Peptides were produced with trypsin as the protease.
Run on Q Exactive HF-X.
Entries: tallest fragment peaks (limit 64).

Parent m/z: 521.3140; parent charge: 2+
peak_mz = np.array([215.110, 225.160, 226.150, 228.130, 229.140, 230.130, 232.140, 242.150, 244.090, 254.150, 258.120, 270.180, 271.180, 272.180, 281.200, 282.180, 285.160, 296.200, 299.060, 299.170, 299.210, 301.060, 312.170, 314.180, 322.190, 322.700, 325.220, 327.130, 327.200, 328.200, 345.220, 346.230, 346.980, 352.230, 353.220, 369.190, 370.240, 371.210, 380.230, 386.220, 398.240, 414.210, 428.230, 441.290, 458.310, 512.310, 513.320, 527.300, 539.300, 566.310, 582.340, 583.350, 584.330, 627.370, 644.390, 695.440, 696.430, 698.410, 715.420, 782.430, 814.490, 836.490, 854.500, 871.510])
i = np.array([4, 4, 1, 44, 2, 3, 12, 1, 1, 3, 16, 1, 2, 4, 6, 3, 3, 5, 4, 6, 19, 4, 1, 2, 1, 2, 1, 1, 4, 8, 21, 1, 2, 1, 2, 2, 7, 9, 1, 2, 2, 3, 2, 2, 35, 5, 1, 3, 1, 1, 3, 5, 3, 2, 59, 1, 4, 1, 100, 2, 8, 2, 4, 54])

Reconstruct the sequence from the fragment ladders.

Since the precursor at m/z 521.3140 has charge 2+, its neutral mass is 1040.613 Da.

y series, C-terminal residue first, counted from water plus a proton (19.018):
y2 232.140: +213.122 = a mass that would fit G + R, or N + V
y3 345.220: +113.080 = L/I
y4 458.310: +113.090 = L/I
y5 644.390: +186.080 = W
y6 715.420: +71.030 = A
y7 814.490: +99.070 = V
y8 871.510: +57.020 = G
From the end of the y ladder to the whole peptide (MH+): 170.11 = a mass that would fit A + V, or G + L/I

b ladder as read from the N-terminus, with a proton (1.007) as the base:
b ion 228.130: +227.123 = a mass that would fit A + R, or L/I + N, or Q + V
b ion 327.200: +99.070 = V
b ion 398.240: +71.040 = A
b ion 584.330: +186.090 = W

What the steps support is <gap 170.11>GVAWLL<gap 213.122>; they leave the rest open. L = Leu or Ile.

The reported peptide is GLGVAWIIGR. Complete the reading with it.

GL accounts for the 170.11 gap (calc. 170.106).
GR accounts for the 213.122 gap (calc. 213.123).
Whole peptide: calculated 1040.613 Da, measured 1040.613.

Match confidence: firm, 99%
Peak labels:
232.140 → y2
345.220 → y3
458.310 → y4
644.390 → y5
322.700 → y5²⁺
715.420 → y6
814.490 → y7
871.510 → y8
228.130 → b3
327.200 → b4
398.240 → b5
584.330 → b6
215.110 → y2-NH3
328.200 → y3-NH3
441.290 → y4-NH3
627.370 → y5-NH3
314.180 → y5-NH3²⁺
698.410 → y6-NH3
854.500 → y8-NH3
380.230 → b5-H2O
566.310 → b6-H2O
512.310 → prec-H2O²⁺
270.180 → int. LGV
414.210 → int. GVAW